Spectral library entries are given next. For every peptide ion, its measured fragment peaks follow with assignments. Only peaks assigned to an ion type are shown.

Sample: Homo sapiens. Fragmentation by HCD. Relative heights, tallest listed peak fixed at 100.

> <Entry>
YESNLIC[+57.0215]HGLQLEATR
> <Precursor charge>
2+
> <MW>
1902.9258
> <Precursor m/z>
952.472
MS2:
1184.583 | 100 (y10)
887.497 | 89 (y8)
1024.553 | 65 (y9)
1297.667 | 48 (y11)
293.114 | 40 (b2)
136.076 | 34 (imm(Y))
265.118 | 26 (a2)
175.119 | 26 (y1)
607.270 | 24 (b5)
830.473 | 23 (y7)
202.083 | 21 (int SN)
579.278 | 21 (a5)
347.205 | 20 (y3)
717.389 | 20 (y6)
110.071 | 19 (imm(H))
1167.556 | 15 (y10-NH3)
315.167 | 13 (int SNL)
//
Confidence: confident, 99%

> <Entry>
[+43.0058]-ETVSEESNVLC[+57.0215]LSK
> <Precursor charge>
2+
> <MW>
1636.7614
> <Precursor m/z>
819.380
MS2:
256.092 | 100 (b2-H2O)
507.257 | 71 (y4)
355.159 | 69 (b3-H2O)
274.101 | 57 (b2)
234.144 | 45 (y2)
620.341 | 44 (y5)
173.055 | 42 (b1)
1265.599 | 38 (y11)
373.170 | 33 (b3)
920.483 | 33 (y8)
147.112 | 32 (y1)
129.102 | 31 (y1-H2O)
347.227 | 27 (y3)
173.128 | 26 (int TV-CO)
1049.523 | 22 (y9)
201.122 | 22 (int TV)
130.086 | 18 (y1-NH3)
442.192 | 14 (b4-H2O)
719.410 | 13 (y6)
833.452 | 13 (y7)
1178.564 | 12 (y10)
1018.429 | 12 (b9)
145.060 | 10 (a1)
217.081 | 10 (int SE)
460.203 | 9 (b4)
346.123 | 9 (int SEE)
187.107 | 8 (int VS)
288.156 | 7 (int TVS)
216.133 | 7 (y2-H2O)
571.232 | 7 (b5-H2O)
270.144 | 6 (int TVS-H2O)
345.175 | 6 (a3)
199.070 | 5 (int SE-H2O)
1031.520 | 5 (y9-H2O)
301.151 | 5 (int SNV)
361.153 | 5 (int C[+57.0215]LS)
133.043 | 5 (imm(C(cam)))
1248.578 | 5 (y11-NH3)
//
Confidence: probable, 90%